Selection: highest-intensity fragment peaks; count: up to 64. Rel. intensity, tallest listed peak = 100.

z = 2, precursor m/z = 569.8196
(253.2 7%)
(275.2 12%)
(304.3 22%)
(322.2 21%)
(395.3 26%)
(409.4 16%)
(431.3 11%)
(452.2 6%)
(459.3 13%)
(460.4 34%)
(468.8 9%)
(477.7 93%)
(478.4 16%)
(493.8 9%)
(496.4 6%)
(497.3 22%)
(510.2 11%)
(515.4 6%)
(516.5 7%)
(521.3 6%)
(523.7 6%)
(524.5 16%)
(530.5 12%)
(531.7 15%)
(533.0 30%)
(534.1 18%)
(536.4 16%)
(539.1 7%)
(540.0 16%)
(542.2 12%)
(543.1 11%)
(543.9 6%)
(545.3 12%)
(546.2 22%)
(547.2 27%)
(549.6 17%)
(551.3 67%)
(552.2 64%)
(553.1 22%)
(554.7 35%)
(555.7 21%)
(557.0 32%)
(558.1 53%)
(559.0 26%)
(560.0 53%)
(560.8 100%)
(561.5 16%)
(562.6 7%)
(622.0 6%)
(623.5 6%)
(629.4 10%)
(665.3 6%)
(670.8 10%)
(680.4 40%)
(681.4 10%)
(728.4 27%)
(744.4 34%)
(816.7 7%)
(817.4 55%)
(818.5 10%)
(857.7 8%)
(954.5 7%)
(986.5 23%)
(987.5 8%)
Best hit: ALHHGIDLEK[Label:13C(6)]
Conf.: 99%
Alternative assignments: none in contention
Modified residues: a heavy SILAC label on K10 | Chemical formula: C44[13C]6H81N15O15 | Error: +0.8 ppm | Share of listed intensity explained: 37% | From protein: Aspartate--tRNA ligase, cytoplasmic (Dars1, Q922B2) | Position in protein: 442-451 | Species: Mus musculus
Peak labels: 395.3 y3+, 510.2 y4+, 623.5 y5+, 680.4 y6+, 817.4 y7+, 409.4 y7++, 954.5 y8+, 477.7 y8++, 322.2 b3+, 459.3 b4+, 629.4 b6+, 744.4 b7+, 857.7 b8+, 986.5 b9+, 431.3 a4+, 560.8 precursor-H2O++, 681.4 y6+ 13C, 818.5 y7+ 13C, 987.5 b9+ 13C

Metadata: Species sampled: Mus musculus. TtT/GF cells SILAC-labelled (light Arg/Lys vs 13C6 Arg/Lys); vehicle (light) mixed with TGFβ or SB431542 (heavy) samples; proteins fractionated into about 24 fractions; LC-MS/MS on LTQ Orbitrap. Conditions of this sample: strain: TtT/GF; material: cultured cells; silac mix: vehicle (light) and TGFβ (heavy); fraction: fraction 13. The protein sample was treated with trypsin for digestion. Instrument: LTQ Orbitrap. Fragment masses are of low resolution, good to about 0.5 m/z.